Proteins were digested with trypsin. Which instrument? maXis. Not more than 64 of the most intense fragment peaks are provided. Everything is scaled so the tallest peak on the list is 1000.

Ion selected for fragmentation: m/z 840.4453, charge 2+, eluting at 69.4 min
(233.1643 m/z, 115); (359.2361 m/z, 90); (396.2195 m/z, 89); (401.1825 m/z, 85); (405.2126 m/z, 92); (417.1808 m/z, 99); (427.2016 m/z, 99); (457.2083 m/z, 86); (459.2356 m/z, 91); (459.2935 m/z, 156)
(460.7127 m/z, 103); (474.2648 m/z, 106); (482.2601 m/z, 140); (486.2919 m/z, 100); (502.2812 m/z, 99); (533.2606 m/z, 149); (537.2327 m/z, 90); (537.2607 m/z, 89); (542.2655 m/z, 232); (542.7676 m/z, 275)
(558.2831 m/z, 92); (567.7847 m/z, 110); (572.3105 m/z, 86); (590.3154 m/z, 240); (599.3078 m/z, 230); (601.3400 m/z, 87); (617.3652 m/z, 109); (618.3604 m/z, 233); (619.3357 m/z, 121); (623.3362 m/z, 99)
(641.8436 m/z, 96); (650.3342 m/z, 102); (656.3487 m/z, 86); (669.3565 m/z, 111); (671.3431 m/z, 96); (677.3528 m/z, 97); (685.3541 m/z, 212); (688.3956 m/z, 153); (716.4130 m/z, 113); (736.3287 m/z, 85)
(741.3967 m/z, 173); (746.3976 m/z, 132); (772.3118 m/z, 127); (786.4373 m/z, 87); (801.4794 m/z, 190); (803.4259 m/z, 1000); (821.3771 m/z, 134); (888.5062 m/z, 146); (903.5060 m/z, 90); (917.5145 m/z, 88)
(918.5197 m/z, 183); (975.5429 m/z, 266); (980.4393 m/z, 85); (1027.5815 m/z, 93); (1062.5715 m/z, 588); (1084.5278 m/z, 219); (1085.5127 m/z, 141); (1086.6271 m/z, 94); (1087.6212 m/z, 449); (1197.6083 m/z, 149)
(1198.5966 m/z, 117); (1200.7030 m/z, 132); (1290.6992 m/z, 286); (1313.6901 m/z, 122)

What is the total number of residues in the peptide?
It has 15 residues.

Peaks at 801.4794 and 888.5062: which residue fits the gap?
The peaks are 87.0268 apart, matching serine (S) with residue mass 87.0320.

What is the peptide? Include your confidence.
{"FLEDISSSLTDLAIR": "confident, 98%"}

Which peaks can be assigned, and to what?
1062.5715 is y10, 1290.6992 is y12, 975.5429 is y9, 801.4794 is y7, 688.3956 is y6, 888.5062 is y8, 233.1643 is a2, 359.2361 is y3

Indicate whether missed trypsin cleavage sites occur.
The peptide contains none.

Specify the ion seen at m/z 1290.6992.
The ion y12 gives the peak at m/z 1290.6992; it corresponds to the last 12 residues (DISSSLTDLAIR), charge 1+.